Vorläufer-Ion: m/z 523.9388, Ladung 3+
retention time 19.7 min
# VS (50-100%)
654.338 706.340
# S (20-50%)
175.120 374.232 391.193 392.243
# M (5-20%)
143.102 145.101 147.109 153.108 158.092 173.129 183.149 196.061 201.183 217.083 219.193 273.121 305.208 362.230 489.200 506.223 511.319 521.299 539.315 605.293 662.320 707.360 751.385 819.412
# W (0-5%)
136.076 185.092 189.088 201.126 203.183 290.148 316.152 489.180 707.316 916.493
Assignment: [iTRAQ8plex]-SFDPITVDTDR
P(correct): 99%
PTMs: an iTRAQ 8-plex tag on the N-terminus
Chemical formula: C61[13C]7H108N17[15N]O24
Mass error: -2.8 ppm
Bond coverage: 10 of 10
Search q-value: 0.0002
Observed mass: 1568.795 Da
Order taken from the database: none
What each peak is:
158.092,y1-NH3
173.129,int TV-CO
175.120,y1
189.088,int DT-CO
201.126,int TV
217.083,int DT
273.121,y2-NH3
290.148,y2
316.152,int TVD
391.193,y3
392.243,b1
489.200,y4-NH3
506.223,y4
511.319,a2
521.299,b2-H2O
539.315,b2
605.293,y5
654.338,b3
706.340,y6
751.385,b4
819.412,y7

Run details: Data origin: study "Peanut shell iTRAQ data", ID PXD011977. This one is from Arachis hypogaea. Cleavage enzyme: trypsin. The spectra were recorded on TripleTOF 5600.